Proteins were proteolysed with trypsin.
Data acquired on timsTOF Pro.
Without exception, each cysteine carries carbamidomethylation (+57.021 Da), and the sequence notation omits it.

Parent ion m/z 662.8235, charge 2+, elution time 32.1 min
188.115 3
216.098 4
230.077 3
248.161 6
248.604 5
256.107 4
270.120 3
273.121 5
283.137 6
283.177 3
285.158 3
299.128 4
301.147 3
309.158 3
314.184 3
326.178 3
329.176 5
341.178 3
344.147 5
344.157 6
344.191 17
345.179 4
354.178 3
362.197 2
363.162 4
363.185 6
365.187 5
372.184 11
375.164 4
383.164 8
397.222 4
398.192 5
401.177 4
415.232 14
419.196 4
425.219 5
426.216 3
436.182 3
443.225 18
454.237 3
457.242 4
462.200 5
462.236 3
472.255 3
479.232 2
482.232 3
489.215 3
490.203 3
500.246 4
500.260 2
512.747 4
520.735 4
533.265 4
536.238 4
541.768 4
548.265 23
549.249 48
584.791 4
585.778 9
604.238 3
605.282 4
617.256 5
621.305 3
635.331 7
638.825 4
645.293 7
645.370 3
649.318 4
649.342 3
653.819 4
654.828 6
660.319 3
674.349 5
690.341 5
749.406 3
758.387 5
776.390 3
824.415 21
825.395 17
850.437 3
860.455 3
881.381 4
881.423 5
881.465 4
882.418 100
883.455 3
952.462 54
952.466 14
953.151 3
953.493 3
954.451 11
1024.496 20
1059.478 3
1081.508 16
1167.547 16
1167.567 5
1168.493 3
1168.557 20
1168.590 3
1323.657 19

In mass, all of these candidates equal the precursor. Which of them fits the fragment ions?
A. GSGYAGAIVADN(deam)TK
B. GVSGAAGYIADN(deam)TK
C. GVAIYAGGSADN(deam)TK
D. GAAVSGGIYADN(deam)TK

(B)

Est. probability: 0.99
Identified fragments: 248.161 y2, 363.185 y3, 549.249 y5, 825.395 y7, 882.418 y8, 1024.496 y10, 512.747 y10(2+), 1081.508 y11, 1168.557 y12, 301.147 b4, 372.184 b5, 443.225 b6, 500.246 b7, 776.390 b9, 345.179 y3-H2O, 283.137 b4-H2O, 354.178 b5-H2O, 425.219 b6-H2O, 482.232 b7-H2O, 645.293 b8-H2O, 758.387 b9-H2O, 1059.478 b12-H2O, 344.191 a5, 653.819 precursor-H2O(2+), 216.098 internal SGA, 363.162 internal AAGY